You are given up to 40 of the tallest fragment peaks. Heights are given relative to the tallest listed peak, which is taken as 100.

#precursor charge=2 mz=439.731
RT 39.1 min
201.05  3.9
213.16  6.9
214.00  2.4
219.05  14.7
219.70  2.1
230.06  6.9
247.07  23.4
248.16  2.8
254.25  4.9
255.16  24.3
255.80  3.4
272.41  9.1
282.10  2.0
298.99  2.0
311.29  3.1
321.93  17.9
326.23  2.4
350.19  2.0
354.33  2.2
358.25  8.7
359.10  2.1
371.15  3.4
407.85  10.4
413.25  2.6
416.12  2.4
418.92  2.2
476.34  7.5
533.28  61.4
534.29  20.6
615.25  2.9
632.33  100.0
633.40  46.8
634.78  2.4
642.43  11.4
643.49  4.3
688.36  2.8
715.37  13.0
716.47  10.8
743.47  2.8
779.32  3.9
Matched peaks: y4 476.34 | y5 +G 533.28 | y6 +V 632.33 | y7 +M(ox) 779.32 | b2 +VM(ox) 247.07 | y2-H2O 254.25 | y2-NH3 255.16 | y6-NH3 615.25 | a2 219.05 | y5 13C 534.29 | y6 13C 633.40
ID: VM(ox)VGGFPR
Estimated confidence: very high
Mods: oxidation on M2
Formula: C39H63N11O10S
Backbone bonds with an ion: 4 of 7
Measured neutral mass: 877.447 Da
Order not fixed by the main ion series: G5-R8

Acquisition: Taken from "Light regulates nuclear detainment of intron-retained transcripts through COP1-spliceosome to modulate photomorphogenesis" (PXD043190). Taxon: Arabidopsis thaliana. Recorded for this sample: genotype: DCS6 overexpression (YFP tag); treatment: immunoprecipitation bait DCS6 (YFP tag). Proteins were subjected to digestion with trypsin. Spectra from Orbitrap Fusion, fragmentation method HCD. Low-resolution MS/MS; allow 0.5 m/z on fragment masses.